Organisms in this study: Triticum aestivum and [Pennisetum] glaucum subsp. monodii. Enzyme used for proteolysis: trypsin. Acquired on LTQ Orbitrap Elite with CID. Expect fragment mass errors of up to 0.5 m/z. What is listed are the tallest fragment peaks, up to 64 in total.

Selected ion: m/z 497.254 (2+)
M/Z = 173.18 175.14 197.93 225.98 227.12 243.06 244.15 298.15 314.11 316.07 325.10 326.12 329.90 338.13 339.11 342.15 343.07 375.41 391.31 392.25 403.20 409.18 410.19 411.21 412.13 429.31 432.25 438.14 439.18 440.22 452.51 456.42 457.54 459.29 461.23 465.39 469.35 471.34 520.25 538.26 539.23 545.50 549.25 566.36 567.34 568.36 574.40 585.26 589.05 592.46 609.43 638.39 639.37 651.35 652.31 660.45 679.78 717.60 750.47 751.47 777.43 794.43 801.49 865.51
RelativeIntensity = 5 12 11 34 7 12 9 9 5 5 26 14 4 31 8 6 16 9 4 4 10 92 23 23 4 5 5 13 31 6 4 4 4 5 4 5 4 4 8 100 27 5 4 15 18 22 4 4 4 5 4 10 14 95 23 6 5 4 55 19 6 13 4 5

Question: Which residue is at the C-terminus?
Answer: That is arginine (R).

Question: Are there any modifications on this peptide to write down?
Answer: No modifications to list.

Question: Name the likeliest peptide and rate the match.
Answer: QDVLEAYR 99%

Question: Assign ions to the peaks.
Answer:
y1	175.14
y2	338.13
y3	409.18
y4	538.26
y5	651.35
y6	750.47
y7	865.51
b3	343.07
b5	585.26
y3-H2O	391.31
y3-NH3	392.25
y4-H2O	520.25
b3-H2O	325.10
b4-H2O	438.14
b4-NH3	439.18
b5-H2O	567.34
b5-NH3	568.36
b6-H2O	638.39
b6-NH3	639.37
y3+i	410.19
b4-NH3+i	440.22
y4+i	539.23
y5+i	652.31
y6+i	751.47

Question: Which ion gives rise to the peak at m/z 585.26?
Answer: m/z: 585.26 | Ion: b5 | Description: the first 5 residues (QDVLE), charge 1+

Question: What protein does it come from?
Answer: MGS-like domain-containing protein (LOC123063293, A0A3B6ETK4, Triticum aestivum), residues 360 to 367; the same sequence is also encoded elsewhere (other genes: 8).

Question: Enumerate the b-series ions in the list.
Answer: b3 and b5.